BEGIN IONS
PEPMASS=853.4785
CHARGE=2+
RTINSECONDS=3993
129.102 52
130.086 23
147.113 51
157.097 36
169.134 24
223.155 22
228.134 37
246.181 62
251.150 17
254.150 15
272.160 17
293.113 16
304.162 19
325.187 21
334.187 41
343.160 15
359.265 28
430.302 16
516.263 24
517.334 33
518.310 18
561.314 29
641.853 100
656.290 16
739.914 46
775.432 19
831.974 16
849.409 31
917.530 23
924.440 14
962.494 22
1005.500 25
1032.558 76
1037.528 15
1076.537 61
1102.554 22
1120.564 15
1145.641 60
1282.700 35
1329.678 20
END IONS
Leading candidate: [Carbamyl]-IAPVHIDSEAISALVK 0.99
Modifications: carbamylation on the N-terminus
Formula: C76H128N20O24
Theoretical neutral mass: 1704.9410 Da
Precursor mass error: +0.8 ppm
Cleavages seen: 14 of 15
Protein: Sister chromatid cohesion protein PDS5 homolog A (PDS5A, Q29RF7)
Location: 618-633
Measured neutral mass: 1704.942 Da
Annotation:
147.11,y1
246.18,y2
359.27,y3
430.30,y4
517.33,y5
917.53,y9
1032.56,y10
1145.64,y11
1282.70,y12
641.85,y12(2+)
739.91,y14(2+)
775.43,y15(2+)
157.10,b1
228.13,b2
325.19,b3
561.31,b5
1005.50,b9
1076.54,b10
130.09,y1-17
1329.68,b13-18
129.10,a1
223.16,internal-HI-28
251.15,internal-HI
254.15,internal-AIS-18
272.16,internal-AIS
334.19,internal-PVH

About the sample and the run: Source organism: Homo sapiens. The sample: clinical group: histologically normal; time: adult; material: CD4+ T cells; extract: basic reversed-phase peptide fractionation; method: basic reversed-phase fractionation, LTQ Orbitrap Elite; fraction: 14. Enzyme used for proteolysis: trypsin. The experiment used HCD for fragmentation.